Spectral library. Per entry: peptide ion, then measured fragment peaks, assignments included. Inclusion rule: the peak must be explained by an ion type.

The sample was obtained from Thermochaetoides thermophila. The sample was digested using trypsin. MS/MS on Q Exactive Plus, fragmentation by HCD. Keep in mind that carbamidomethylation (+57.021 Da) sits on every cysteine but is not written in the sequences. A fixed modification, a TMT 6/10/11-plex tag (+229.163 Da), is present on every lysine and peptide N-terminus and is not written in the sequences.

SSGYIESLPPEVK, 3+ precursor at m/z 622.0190
BEGIN PEAKS
136.08|154 = immonium Y
230.17|527 = intact tag
351.22|340 = y4 2+
376.27|598 = y1
399.75|999 = y5 2+
475.34|381 = y2
490.80|255 = y7-H2O 2+
604.39|219 = y3
616.35|120 = prec-NH3 3+
624.32|625 = b4
701.44|654 = y4
737.40|387 = b5
798.49|874 = y5
866.44|326 = b6
935.47|478 = b7-H2O
953.48|527 = b7
1048.55|129 = b8-H2O
1066.56|156 = b8
END PEAKS
Match confidence: 0.99

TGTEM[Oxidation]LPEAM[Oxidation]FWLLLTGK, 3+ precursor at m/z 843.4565
BEGIN PEAKS
120.08|135 = immonium F
159.09|266 = immonium W
199.11|74 = internal PE-CO
219.08|55 = internal AM[Oxidation]
227.10|232 = internal PE
230.17|201 = intact tag
298.14|202 = internal PEA
300.17|53 = internal WL
306.16|55 = internal FW-CO
334.15|56 = internal FW
376.27|281 = y1
433.30|868 = y2
445.17|217 = internal PEAM[Oxidation]
534.34|876 = y3
592.24|66 = internal PEAM[Oxidation]F
618.33|82 = b4
647.43|605 = y4
742.50|62 = y5-H2O
760.51|450 = y5
765.36|227 = b5
814.45|80 = b6-CH4SO
850.45|107 = a6
873.60|227 = y6
878.45|999 = b6
1059.68|74 = y7
1090.57|58 = y17-H2O 2+
1104.54|159 = b8
1175.58|194 = b9
1258.61|66 = b10-CH4SO
1322.61|155 = b10
1469.68|151 = b11
END PEAKS
Match confidence: 0.99

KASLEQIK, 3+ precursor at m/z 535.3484
BEGIN PEAKS
230.17|571 = intact tag
294.22|111 = b1 2+
373.25|558 = b3 2+
376.27|999 = y1
429.79|207 = b4 2+
489.36|427 = y2
494.31|595 = b5 2+
529.34|370 = prec-H2O 3+
529.68|499 = prec-NH3 3+
558.34|748 = b6 2+
614.89|254 = b7 2+
617.42|415 = y3
746.46|395 = y4
859.55|125 = y5
946.58|167 = y6
987.62|161 = b5
1017.62|215 = y7
1115.68|179 = b6
END PEAKS
Match confidence: 0.99

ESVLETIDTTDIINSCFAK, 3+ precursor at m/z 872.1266
BEGIN PEAKS
215.14|53 = internal TI
217.08|143 = internal DT
228.13|50 = internal IN
230.17|184 = intact tag
300.12|88 = internal DTT-H2O
318.13|98 = internal DTT
330.16|196 = internal TID
359.21|70 = b1
376.27|551 = y1
433.16|142 = internal DTTD
446.24|67 = b2
447.31|609 = y2
459.21|54 = internal ETID
469.24|49 = y6-H2O 2+
517.32|53 = a3
545.31|269 = b3
594.38|460 = y3
658.40|455 = b4
754.41|534 = y4
787.44|901 = b5
841.44|594 = y5
870.47|369 = b6-H2O
888.49|907 = b6
937.48|113 = y6-H2O
938.46|262 = y6-NH3
955.48|999 = y6
983.56|229 = b7-H2O
1001.57|441 = b7
1051.55|170 = y7-NH3
1068.57|600 = y7
1116.59|509 = b8
1164.63|49 = y8-NH3
1181.65|54 = y8
1199.63|69 = b9-H2O
1217.64|109 = b9
1296.69|102 = y9
1415.71|58 = b11-H2O
1433.72|550 = b11
1546.80|113 = b12
END PEAKS
Match confidence: 0.99

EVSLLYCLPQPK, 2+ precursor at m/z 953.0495
BEGIN PEAKS
133.04|28 = immonium C(cam)
136.08|44 = immonium Y
226.12|41 = internal PQ
230.17|389 = intact tag
331.22|73 = a1
359.21|192 = b1
376.27|109 = y1
430.29|39 = a2
458.28|163 = b2
473.33|999 = y2
527.30|31 = b3-H2O
545.31|214 = b3
584.36|48 = y3-NH3
601.39|34 = y3
630.40|113 = a4
640.38|73 = b4-H2O
658.40|358 = b4
698.44|698 = y4
743.49|41 = a5
771.48|516 = b5
811.52|127 = y5
906.55|31 = a6
934.54|271 = b6
944.53|63 = prec-NH3 2+
971.55|152 = y6
1066.58|109 = a7
1094.57|341 = b7
1134.61|171 = y7
1179.66|31 = a8
1180.67|41 = a8 13C
1207.66|217 = b8
1247.71|99 = y8
1432.77|46 = b10
1433.77|65 = b10 13C
1447.81|35 = y10
1448.81|48 = y10 13C
END PEAKS
Match confidence: 0.99